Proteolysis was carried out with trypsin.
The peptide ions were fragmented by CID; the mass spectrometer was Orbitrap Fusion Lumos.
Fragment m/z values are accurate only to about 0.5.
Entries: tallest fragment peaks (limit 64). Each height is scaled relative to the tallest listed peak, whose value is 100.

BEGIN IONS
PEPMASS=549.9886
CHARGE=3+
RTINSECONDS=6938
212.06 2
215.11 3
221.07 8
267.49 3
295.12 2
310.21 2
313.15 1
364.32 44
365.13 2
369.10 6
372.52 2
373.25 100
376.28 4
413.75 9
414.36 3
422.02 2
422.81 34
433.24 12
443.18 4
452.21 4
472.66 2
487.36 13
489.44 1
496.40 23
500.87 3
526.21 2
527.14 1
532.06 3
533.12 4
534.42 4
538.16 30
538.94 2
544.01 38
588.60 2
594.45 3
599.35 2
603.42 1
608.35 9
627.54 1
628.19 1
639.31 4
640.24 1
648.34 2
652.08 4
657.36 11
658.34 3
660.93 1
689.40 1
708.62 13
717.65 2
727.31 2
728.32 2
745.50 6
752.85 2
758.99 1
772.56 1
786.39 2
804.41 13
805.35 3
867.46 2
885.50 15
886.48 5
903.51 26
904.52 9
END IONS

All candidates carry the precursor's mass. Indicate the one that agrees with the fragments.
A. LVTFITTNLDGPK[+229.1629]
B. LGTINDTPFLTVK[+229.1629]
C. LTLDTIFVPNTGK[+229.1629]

Candidate C: LTLDTIFVPNTGK[+229.1629]. For the b and y ions, the match counts are 4 for A, 2 for B and 18 for C.

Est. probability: 99%
Ions assigned: y5 2+ (373.25), precursor-H2O 3+ (544.01), y6 2+ (422.81), b8 (903.51), y7 2+ (496.40), b8-H2O (885.50), y11-H2O 2+ (708.62), b7 (804.41), y7-H2O 2+ (487.36), y2 (433.24), b6 (657.36), b11 2+ (608.35), b8 13C (904.52), y6-H2O 2+ (413.75), y5 (745.50), b8-H2O 13C (886.48), b6-H2O (639.31), b8 2+ (452.21), y1 (376.28), y3 (534.42), b6 13C (658.34), b7 13C (805.35), b9 2+ (500.87), b2 (215.11), y4 (648.34), b3-H2O (310.21), y11 2+ (717.65), b7-H2O (786.39), b6-H2O 13C (640.24)